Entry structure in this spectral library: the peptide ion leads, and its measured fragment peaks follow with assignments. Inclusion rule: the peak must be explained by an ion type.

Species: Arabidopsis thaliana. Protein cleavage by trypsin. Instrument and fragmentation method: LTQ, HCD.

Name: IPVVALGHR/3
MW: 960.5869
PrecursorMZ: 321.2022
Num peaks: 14
110.071 53 Imm-H
112.087 14 Imm-R-NH3
158.092 15 y1-NH3
175.118 100 y1
183.149 65 a2
211.144 24 b2
283.508 39 y8+++
312.177 8 y2
326.698 11 y6++
369.198 48 y3
482.280 29 y4
553.319 57 y5
652.388 56 y6
751.455 13 y7
P(correct): 0.99

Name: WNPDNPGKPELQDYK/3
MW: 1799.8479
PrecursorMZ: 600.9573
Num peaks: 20
101.071 8 Imm-Q
129.102 76 y1-H2O
130.086 27 y1-NH3
136.075 58 Imm-Y
147.112 64 y1
159.091 100 Imm-W
283.176 28 internal-PGK
284.102 80 b2-NH3
301.127 24 b2
310.175 48 y2
327.129 34 internal-NPD
425.199 12 y3
446.723 8 y7++
583.271 11 internal-PELQD
587.808 13 y10++
644.830 12 y11++
742.350 8 y13-NH3++
750.868 42 y13++
892.440 49 y7
1174.607 13 y10
P(correct): 0.99

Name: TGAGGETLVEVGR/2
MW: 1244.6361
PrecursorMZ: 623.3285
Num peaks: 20
102.055 12 Imm-E
131.081 16 a2
159.076 100 b2
175.119 45 y1
212.103 11 b3-H2O
230.114 56 b3
232.140 27 y2
244.092 34 internal-GGE
287.135 13 b4
326.145 13 b5-H2O
331.207 24 y3
344.157 12 b5
455.187 11 b6-H2O
460.256 39 y4
559.320 53 y5
614.316 13 prec-H2O++
672.402 35 y6
773.448 60 y7
902.495 20 y8
1087.566 14 y11
P(correct): 0.99

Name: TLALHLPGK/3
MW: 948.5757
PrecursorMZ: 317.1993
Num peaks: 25
110.071 38 Imm-H
129.102 79 y1-H2O
130.086 25 y1-NH3
147.113 43 y1
186.122 4 y2-H2O
187.144 100 a2
197.128 20 b2-H2O
204.134 20 y2
215.139 10 b2
276.168 44 y5++
283.176 6 y3-H2O
286.176 4 b3
301.187 63 y3
322.187 41 internal-ALH
332.711 16 y6++
364.233 8 internal-LHL
368.229 17 y7++
396.260 2 y4-H2O
405.225 3 internal-HLPG
414.270 18 y4
424.768 6 y8++
435.271 15 internal-LALH
551.330 11 y5
664.415 4 y6
735.455 3 y7
P(correct): 0.99

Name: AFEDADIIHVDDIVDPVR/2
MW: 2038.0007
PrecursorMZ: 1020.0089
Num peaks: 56
110.071 5 Imm-H
120.081 7 Imm-F
169.133 2 internal-PV-CO
175.119 16 y1
191.118 9 a2
197.128 4 internal-PV
199.180 2 internal-II-CO
201.123 3 internal-DI-CO
219.112 11 b2
227.175 3 internal-II
229.118 3 internal-DI
277.118 3 internal-FE
300.152 3 internal-ADI
312.154 2 internal-VDP
342.204 6 internal-DII
348.156 4 b3
353.227 3 y3-H2O
354.212 4 y3-NH3
371.240 100 y3
392.143 2 internal-FED
415.184 3 internal-DADI
431.140 6 internal-EDAD
463.180 6 b4
534.218 4 b5
582.803 8 y10++
585.334 4 y5
631.233 3 b6-H2O
639.351 3 y11++
649.245 20 b6
695.890 2 y12++
696.385 4 y12++ iso1
698.420 10 y6
734.334 4 a7
744.316 2 b7-H2O
753.400 3 y13++
762.329 14 b7
788.916 6 y14++
813.446 8 y7
846.432 3 y15++
846.934 3 y15++ iso1
875.412 4 b8
910.953 3 y16++
911.454 4 y8-NH3
928.472 16 y8
984.482 4 y17++
1011.003 4 prec-H2O++
1012.471 10 b9
1027.545 16 y9
1111.542 6 b10
1164.600 38 y10
1277.684 20 y11
1341.597 4 b12
1390.765 4 y12
1505.798 3 y13
1553.739 4 b14
1668.772 11 b15
P(correct): 0.99